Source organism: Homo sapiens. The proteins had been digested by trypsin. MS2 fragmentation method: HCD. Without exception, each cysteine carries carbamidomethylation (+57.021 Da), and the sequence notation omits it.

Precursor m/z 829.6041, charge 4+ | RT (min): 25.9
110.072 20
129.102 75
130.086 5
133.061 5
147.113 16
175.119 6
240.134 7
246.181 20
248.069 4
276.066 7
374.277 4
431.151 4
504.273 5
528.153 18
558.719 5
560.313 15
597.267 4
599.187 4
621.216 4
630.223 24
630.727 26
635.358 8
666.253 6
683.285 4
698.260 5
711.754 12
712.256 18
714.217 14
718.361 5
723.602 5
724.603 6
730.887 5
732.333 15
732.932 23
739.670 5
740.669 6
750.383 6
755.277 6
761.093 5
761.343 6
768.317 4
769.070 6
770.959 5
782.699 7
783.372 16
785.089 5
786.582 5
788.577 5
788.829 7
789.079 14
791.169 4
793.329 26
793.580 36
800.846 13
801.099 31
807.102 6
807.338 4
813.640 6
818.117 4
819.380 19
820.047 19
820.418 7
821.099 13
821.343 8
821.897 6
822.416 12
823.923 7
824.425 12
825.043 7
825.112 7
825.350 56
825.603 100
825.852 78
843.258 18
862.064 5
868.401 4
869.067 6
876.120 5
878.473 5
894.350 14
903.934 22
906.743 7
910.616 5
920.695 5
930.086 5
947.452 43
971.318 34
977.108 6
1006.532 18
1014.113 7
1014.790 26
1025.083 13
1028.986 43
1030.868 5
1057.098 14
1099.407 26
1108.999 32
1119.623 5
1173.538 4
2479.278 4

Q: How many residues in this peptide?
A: Residue count: 27.

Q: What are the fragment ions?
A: 147.11 = y1+ +K; 246.18 = y2+ +V; 374.28 = y3+ +K; 635.36 = y5+ +CT; 750.38 = y6+ +D; 878.47 = y7+ +K; 1006.53 = y8+ +Q; 1119.62 = y9+ +I; 560.31 = y9++; 730.89 = y12++ +FGH; 823.92 = y14++ +GE; 903.93 = y15++ +C; 947.45 = y16++ +S; 1028.99 = y17++ +Y; 1109.00 = y18++ +C; 739.67 = y18+++; 825.04 = y20+++ +QK; 930.09 = y23+++ +ADE; 1014.11 = y25+++ +DH; 800.85 = y26++++ +C; 276.07 = b2+ +DC; 528.15 = b4+ +DH; 599.19 = b5+ +A; 714.22 = b6+ +D; 843.26 = b7+ +E; 971.32 = b8+ +Q; 1099.41 = b9+ +K; 630.22 = b10++ +C; 711.75 = b11++ +Y; 755.28 = b12++ +S; 732.93 = b18+++; 894.35 = b22+++; 1057.10 = b26+++; 129.10 = y1-H2O+; 130.09 = y1-NH3+; 621.22 = b10-H2O++; 248.07 = a2+; 825.11 = precursor-H2O++++; 825.35 = precursor-NH3++++; 110.07 = imm H; 630.73 = b10++ M+1; 712.26 = b11++ M+1; 801.10 = y26++++ M+1; 824.43 = y14++ M+1; 825.60 = precursor-NH3++++ M+1; 825.85 = precursor-NH3++++ M+2

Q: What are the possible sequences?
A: DCDHADEQKCYSCGEFGHIQKDCTKVK (confidence 0.99)